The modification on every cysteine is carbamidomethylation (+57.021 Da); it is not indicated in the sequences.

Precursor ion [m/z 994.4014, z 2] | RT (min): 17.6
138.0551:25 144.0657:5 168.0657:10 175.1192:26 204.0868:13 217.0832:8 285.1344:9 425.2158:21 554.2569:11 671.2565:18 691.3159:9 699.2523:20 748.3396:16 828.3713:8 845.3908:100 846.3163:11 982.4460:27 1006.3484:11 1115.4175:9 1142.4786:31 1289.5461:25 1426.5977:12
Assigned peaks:
| m/z | ion |
|---|---|
| 175.1192 | y1 |
| 217.0832 | b2 |
| 285.1344 | internal-HF |
| 425.2158 | y3 |
| 554.2569 | y4 |
| 671.2565 | a6 |
| 691.3159 | y5 |
| 699.2523 | b6 |
| 748.3396 | y6 |
| 828.3713 | y7-17 |
| 845.3908 | y7 |
| 846.3163 | b7 |
| 982.4460 | y8 |
| 1006.3484 | b8 |
| 1142.4786 | y9 |
| 1289.5461 | y10 |
| 1426.5977 | y11 |
Ranking: {"TDGCQHFCHPGHESYR": "confident"}
PTMs: only the fixed ones
Chemical formula: C82H114N28O27S2
Calculated mass: 1986.7850 Da
Intensity explained: 85%
Bonds covered: 11 of 15
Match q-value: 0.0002
Protein: Vitamin K-dependent protein Z (PROZ, F6SR87)
Organism: Equus caballus
Order not shown by the fragments: T1-D2, G3-Q5, S14-Y15

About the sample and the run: The material is from Equus caballus. The sample: material: synovial fluid; health: osteoarthritis; extract: ProteoMiner low-abundance protein enrichment, on-bead tryptic digest. Protein digestion was performed with trypsin. These spectra were measured on Q Exactive.